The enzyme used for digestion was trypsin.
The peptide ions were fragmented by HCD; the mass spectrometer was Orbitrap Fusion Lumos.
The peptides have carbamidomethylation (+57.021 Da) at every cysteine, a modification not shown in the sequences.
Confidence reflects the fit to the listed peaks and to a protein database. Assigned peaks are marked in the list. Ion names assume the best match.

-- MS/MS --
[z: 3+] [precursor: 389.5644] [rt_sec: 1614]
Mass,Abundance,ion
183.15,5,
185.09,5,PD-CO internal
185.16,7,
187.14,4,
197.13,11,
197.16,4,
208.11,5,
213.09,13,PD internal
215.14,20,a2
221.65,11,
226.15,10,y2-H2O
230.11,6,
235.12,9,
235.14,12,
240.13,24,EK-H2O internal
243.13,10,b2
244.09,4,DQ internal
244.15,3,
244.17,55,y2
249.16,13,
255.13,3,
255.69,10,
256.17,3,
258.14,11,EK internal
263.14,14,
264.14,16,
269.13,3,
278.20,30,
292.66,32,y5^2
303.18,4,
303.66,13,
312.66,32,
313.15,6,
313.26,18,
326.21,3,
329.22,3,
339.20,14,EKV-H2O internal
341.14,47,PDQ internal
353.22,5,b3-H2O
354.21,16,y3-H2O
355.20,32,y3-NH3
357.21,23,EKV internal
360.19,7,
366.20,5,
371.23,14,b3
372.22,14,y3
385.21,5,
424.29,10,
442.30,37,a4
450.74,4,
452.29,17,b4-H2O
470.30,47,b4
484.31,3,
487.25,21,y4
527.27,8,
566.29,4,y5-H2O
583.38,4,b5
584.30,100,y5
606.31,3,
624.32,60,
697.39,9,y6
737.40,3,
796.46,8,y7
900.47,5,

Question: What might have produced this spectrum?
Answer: LEKVIPDQPK
Confidence: 0.99
Could also be: none

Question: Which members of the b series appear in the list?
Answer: b2, b3, b4 and b5.

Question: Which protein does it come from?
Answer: NADH-ubiquinone oxidoreductase (CTHT_0010950, G0S0R3, Chaetomium thermophilum), residues 129 to 138.